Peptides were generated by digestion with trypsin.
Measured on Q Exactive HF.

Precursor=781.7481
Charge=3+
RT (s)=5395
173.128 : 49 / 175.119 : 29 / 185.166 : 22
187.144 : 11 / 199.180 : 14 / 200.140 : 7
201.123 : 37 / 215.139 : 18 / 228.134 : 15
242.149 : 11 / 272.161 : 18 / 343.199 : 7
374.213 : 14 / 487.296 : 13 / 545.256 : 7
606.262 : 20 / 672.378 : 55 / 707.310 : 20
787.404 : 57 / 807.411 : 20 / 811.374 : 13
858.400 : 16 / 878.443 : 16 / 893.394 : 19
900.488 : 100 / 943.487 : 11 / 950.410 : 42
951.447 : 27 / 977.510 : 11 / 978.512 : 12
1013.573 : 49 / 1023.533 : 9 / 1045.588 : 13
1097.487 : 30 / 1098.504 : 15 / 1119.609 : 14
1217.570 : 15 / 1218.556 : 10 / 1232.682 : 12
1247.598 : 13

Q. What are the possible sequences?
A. TVAALEDELM(+15.99)QLILDGQIQAR (99%)

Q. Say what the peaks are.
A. {"a2": 173.128, "y1": 175.119, "b2": 201.123, "internal QL": 242.149, "b3": 272.161, "b4": 343.199, "y3": 374.213, "y4": 487.296, "y6": 672.378, "y7": 787.404, "b8-H2O": 811.374, "y8": 900.488, "y9": 1013.573, "b11": 1217.570}

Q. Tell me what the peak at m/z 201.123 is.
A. m/z 201.123: b2, the first 2 residues (TV), charge 1+.

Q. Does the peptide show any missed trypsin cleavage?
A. It has none.

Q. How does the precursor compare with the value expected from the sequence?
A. Error +3.1 ppm vs. calculated m/z 781.7457.

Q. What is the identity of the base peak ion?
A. Assignment for m/z 900.488: y8, i.e. the last 8 residues (LDGQIQAR), charge 1+.